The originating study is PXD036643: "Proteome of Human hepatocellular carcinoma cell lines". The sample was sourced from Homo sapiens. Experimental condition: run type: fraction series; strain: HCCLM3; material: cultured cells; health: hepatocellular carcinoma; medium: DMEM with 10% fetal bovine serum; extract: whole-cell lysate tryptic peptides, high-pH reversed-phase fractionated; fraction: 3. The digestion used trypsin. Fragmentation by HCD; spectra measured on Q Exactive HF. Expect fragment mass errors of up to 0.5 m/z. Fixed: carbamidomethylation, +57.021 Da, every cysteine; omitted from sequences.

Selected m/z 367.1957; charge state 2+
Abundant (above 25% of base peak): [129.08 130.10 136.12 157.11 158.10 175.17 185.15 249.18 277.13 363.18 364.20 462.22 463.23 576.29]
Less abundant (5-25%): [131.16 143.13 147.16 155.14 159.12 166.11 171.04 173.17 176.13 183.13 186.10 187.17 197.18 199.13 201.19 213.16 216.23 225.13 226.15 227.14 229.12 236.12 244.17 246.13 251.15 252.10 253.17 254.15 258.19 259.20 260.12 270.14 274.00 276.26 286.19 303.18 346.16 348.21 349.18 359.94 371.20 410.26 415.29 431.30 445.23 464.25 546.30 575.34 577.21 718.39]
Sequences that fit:
* QSSAGGVK - 85%
Modifications: none
Share of listed intensity explained: 16%
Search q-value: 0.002
Neutral mass: 732.377 Da
Order not shown by the fragments: Q1-S3, A4-G6
Ion assignments: y1+ = 147.16, y2+ = 246.13, y5+ = 431.30, y1-H2O+ = 129.08, b2-NH3+ = 199.13, b2+ or y5++ = 216.23, b3-NH3+ or y3-NH3+ = 286.19, b3+ or y3+ = 303.18